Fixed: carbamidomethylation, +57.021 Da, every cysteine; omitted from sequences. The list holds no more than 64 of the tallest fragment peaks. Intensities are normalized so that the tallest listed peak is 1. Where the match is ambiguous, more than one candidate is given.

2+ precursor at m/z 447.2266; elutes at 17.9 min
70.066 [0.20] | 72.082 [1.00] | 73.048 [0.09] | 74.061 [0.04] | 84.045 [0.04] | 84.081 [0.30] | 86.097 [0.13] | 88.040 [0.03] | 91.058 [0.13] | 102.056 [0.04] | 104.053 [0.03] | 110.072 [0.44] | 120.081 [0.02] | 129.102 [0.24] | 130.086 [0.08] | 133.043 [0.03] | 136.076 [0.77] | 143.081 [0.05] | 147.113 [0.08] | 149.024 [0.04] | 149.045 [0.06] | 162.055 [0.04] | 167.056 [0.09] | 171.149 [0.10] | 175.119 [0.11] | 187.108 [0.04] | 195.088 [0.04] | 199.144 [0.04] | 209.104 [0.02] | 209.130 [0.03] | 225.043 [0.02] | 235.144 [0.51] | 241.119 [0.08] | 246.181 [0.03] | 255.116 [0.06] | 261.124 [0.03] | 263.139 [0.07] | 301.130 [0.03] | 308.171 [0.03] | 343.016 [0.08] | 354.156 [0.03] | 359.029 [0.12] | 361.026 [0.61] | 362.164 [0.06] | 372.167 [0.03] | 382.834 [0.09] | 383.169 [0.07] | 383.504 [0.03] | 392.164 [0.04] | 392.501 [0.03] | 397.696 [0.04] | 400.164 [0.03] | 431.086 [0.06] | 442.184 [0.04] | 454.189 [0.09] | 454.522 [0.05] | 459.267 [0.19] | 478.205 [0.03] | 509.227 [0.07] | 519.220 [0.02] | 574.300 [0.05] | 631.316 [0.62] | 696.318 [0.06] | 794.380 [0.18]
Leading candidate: VYGDGQVR
P(correct): 0.98
Modified residues: none
Error: -1.8 ppm
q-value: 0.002
Protein: Gamma-glutamyl phosphate reductase (proA, A0ABX6EKN1)
Protein positions: 426-433
Observed mass: 892.439 Da
Assigned peaks:
- V immonium, 72.082
- Q-NH3 immonium, 84.045
- D immonium, 88.040
- Y immonium, 136.076
- y1+, 175.119
- a2+, 235.144
- b2+, 263.139
- y7++, 397.696
- y4+, 459.267
- y5+, 574.300
- y6+, 631.316
- y7+, 794.380

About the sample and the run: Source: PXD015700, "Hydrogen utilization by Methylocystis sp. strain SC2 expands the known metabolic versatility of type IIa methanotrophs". Origin (species): Methylocystis hydrogenophila. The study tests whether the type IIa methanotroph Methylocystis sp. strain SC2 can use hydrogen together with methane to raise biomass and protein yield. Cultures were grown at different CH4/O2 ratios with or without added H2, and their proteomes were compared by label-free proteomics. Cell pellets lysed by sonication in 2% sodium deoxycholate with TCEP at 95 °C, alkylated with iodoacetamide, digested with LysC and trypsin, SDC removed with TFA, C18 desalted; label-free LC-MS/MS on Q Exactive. The sample: strain: SC2; material: cells. Digestion protease: trypsin. For these measurements the instrument was Q Exactive.